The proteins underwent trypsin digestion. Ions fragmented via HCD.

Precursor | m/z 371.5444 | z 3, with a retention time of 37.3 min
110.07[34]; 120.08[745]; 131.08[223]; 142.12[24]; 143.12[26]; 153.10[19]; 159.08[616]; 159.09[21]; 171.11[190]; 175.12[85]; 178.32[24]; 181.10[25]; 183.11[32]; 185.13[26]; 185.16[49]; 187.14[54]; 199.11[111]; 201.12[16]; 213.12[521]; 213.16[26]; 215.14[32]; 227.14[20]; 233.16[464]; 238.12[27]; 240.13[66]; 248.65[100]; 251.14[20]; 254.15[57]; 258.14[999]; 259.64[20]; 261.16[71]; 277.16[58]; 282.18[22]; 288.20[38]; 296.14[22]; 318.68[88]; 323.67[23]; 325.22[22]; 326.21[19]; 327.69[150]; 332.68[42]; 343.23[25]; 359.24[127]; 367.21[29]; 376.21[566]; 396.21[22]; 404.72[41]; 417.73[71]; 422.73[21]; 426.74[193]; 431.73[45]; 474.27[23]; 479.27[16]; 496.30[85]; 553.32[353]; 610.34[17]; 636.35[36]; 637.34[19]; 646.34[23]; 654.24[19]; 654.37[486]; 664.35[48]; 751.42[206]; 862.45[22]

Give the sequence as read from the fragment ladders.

Given a precursor m/z of 371.5444 and a charge of 3+, the neutral mass equals 1111.611 Da.

Beginning at water plus a proton (19.018), read the y ions from the C-terminus:
y1 175.12: +156.10 = R
y2 288.20: +113.08 = L/I
y3 359.24: +71.04 = A
y4 496.30: +137.06 = H
y5 553.32: +57.02 = G
y6 654.37: +101.05 = T
y7 751.42: +97.05 = P
From: last y ion; to: whole peptide (MH+); difference: 361.20 = an unassigned stretch

The steps fix [361.20 Da]PTGHALR, where a mass stands for residues that they leave open. Read L as L or I.

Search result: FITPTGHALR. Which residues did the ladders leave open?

361.20: FIT, 361.200 by calculation
Calculated mass 1111.614 Da; observed 1111.611 Da.

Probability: 99%
Fragment ions:
immonium F: 120.08
int(TG): 159.08
y7++: 376.21
y6: 654.37
a2: 233.16
y5: 553.32
int(TG-CO): 131.08
y7: 751.42
y8++: 426.74
int(TP-CO): 171.11
y6++: 327.69
y3: 359.24
int(TP): 199.11
y4++: 248.65
y6-H2O++: 318.68
y4: 496.30
y1: 175.12
b2: 261.16
y8-H2O++: 417.73
y5++: 277.16
int(IT-CO): 187.14
y2: 288.20
y6-H2O: 636.35
immonium H: 110.07
int(IT): 215.14
y7-H2O++: 367.21
int(AL): 185.13
int(TP-H2O): 181.10
y9-H2O++: 474.27
int(TGH): 296.14
y7+++: 251.14
y6-NH3: 637.34
y4-NH3: 479.27